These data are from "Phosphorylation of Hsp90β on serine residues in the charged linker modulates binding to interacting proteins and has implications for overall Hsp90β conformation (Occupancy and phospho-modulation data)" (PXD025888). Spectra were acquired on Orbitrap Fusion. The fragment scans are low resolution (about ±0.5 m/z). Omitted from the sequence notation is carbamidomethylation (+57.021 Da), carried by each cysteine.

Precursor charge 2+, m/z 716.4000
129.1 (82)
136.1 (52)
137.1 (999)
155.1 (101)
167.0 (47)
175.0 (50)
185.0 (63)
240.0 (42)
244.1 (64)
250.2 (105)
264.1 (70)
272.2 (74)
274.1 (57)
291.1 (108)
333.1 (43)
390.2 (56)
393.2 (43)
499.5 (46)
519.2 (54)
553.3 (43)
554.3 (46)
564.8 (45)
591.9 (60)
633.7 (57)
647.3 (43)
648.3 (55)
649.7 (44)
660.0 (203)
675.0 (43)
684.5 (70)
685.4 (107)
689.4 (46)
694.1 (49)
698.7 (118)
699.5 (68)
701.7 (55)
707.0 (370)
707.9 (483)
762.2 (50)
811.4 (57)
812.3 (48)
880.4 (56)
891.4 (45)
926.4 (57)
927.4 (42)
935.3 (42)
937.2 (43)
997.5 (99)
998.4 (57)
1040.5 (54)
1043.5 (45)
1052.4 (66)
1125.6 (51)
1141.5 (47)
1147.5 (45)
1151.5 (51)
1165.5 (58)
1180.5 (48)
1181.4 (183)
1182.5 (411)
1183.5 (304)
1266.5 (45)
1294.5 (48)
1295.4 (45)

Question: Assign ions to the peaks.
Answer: 136.1 = Imm-Y | 137.1 = y(1)-H2O | 155.1 = y(1) | 250.2 = b(2) | 274.1 = y(2)-NH3 | 291.1 = y(2) | 390.2 = y(3) | 519.2 = y(4) | 648.3 = y(5) | 660.0 = y(11)²⁺ | 707.9 = prec-H2O²⁺ | 811.4 = y(6) | 926.4 = y(7) | 927.4 = y(7) isotope | 997.5 = y(8) | 998.4 = y(8) isotope | 1125.6 = y(9) | 1141.5 = b(10) | 1165.5 = y(10)-NH3 | 1182.5 = y(10) | 1183.5 = y(10) isotope

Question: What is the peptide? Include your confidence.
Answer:
#1 LK[Label:13C(6)15N(2)]GQADYEEVK[Label:13C(6)15N(2)]K[Label:13C(6)15N(2)] | secure, 99%

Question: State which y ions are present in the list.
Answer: y1, y2, y3, y4, y5, y6, y7, y8, y9, y10 and y11.

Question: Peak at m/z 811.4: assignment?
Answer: The peak at m/z 811.4 is assigned to y(6), which represents the last 6 residues (YEEVKK), charge 1+.